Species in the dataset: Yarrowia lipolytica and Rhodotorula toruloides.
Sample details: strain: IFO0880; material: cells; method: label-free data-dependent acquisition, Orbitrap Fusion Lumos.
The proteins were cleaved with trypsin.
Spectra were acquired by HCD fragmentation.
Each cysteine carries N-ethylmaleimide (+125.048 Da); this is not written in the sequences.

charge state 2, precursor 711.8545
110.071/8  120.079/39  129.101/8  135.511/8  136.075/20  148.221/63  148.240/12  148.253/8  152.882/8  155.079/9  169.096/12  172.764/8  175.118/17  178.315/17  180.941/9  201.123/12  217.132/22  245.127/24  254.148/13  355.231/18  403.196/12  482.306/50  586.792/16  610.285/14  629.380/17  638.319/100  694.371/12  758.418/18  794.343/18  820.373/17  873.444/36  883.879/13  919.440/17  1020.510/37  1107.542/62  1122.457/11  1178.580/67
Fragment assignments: 638.319 -> y11++; 1178.580 -> y10+; 1107.542 -> y9+; 482.306 -> y4+; 120.079 -> F immonium; 1020.510 -> y8+; 873.444 -> y7+; 245.127 -> b2+; 217.132 -> a2+; 758.418 -> y6+; 175.118 -> y1+; 629.380 -> y5+; 403.196 -> b4+; 169.096 -> internal PA
First choice: FPASFDEFPPLR
Probability: 99%
Formula: C69H95N15O18
Calculated mass: 1421.6980 Da
Precursor error: -2.5 ppm
Intensity explained: 60%
Cleavages seen: 9 of 11
Precursor neutral mass: 1421.694 Da
Order not shown by the fragments: P9-L11